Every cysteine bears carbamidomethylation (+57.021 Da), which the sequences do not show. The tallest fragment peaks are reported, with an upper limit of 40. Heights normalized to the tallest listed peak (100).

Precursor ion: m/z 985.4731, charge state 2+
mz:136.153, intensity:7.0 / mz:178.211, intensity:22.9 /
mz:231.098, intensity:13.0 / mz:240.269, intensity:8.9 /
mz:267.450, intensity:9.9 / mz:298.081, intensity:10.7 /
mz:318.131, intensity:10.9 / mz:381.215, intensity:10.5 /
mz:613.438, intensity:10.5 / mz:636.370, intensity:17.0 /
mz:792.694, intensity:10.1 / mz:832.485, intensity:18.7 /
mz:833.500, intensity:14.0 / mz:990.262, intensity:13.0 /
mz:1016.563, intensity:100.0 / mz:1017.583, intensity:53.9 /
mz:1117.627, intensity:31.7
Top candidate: TESAADDYTPSPVTQLFK - highly likely, 90%
Chemical formula: C87H132N20O32; Monoisotopic mass: 1968.9317 Da; Explained intensity: 56%; Cleavages seen: 6 of 17; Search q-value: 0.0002; Precursor neutral mass: 1968.932 Da
Labelled peaks: 231.098 b(2), 318.131 b(3), 381.215 internal PSPV, 636.370 y(5), 832.485 y(7), 1016.563 y(9), 1117.627 y(10)

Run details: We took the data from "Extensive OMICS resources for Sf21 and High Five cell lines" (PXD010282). Organisms in this study: Spodoptera frugiperda and Trichoplusia ni. Conditions of this sample: strain: High Five; material: cells; extract: tryptic peptides, high pH reversed-phase prefractionated; method: MaxQuant Andromeda peak list, HCD FTMS. Digestion of the proteins employed trypsin. The peak lists were processed by MaxQuant, which moves fragments of known charge to their 1+ m/z.